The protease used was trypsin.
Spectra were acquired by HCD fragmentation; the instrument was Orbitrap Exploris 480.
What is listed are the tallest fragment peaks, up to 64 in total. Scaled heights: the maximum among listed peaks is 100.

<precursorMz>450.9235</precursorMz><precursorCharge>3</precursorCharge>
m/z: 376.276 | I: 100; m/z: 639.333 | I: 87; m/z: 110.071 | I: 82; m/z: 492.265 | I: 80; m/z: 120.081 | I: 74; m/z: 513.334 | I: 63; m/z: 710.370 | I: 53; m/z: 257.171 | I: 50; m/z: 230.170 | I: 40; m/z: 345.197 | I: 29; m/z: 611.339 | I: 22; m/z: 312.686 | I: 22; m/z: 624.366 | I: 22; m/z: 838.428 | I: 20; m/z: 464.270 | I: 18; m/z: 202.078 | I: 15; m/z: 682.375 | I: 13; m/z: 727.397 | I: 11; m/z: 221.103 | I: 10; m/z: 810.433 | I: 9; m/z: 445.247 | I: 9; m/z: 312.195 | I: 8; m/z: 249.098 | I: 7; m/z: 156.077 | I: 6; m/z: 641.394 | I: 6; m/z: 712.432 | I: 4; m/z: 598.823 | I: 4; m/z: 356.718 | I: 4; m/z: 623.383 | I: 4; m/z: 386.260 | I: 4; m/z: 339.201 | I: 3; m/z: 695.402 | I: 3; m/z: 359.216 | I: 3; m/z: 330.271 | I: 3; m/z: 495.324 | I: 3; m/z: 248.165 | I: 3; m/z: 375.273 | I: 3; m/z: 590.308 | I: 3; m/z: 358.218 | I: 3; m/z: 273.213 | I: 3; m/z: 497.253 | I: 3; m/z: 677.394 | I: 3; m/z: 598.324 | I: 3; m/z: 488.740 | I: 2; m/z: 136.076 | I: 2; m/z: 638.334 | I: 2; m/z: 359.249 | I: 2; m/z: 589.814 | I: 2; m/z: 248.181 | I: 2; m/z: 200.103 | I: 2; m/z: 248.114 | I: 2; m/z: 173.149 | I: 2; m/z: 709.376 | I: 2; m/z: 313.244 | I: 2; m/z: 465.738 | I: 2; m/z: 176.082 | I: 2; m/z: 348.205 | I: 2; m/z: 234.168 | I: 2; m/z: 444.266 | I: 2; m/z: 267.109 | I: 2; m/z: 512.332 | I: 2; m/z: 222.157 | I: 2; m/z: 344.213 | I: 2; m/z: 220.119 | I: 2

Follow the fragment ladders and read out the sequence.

A neutral mass of 1349.749 Da follows from the precursor at m/z 450.9235 with charge 3+.

y ladder, read from the C-terminal end, beginning with water plus a proton (19.018):
y1 376.276: +357.258 = K(+229.16)
y2 513.334: +137.058 = H
y3 641.394: +128.060 = Q
y4 712.432: +71.038 = A
From: last y ion; to: whole peptide (MH+); difference: 638.32 = residues left unassigned

b ladder as read from the N-terminus, with a proton (1.007) as the base:
b1 345.197: +344.190 = D with the terminal +229.16
b2 492.265: +147.068 = F
b3 639.333: +147.068 = F
b4 710.370: +71.037 = A
b5 838.428: +128.058 = Q
Whole peptide (MH+, less water) minus the last b ion: 494.32 = a gap that fits H + K(+229.16) (order open)

The spectrum matches [+229.1629]-DFFAQHK[+229.1629], whose calculated mass is 1349.750 Da.

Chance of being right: 99%
Fragment matches: 110.071 = imm. H; 120.081 = imm. F; 200.103 = int. AQ; 230.170 = tag ion; 257.171 = y2^2; 312.686 = y3-NH3^2; 345.197 = b1; 348.205 = y4-NH3^2; 356.718 = y4^2; 359.249 = y1-NH3; 376.276 = y1; 445.247 = precursor-NH3^3; 464.270 = a2; 492.265 = b2; 495.324 = y2-H2O; 513.334 = y2; 611.339 = a3; 623.383 = y3-H2O; 624.366 = y3-NH3; 639.333 = b3; 641.394 = y3; 682.375 = a4; 695.402 = y4-NH3; 710.370 = b4; 712.432 = y4; 810.433 = a5; 838.428 = b5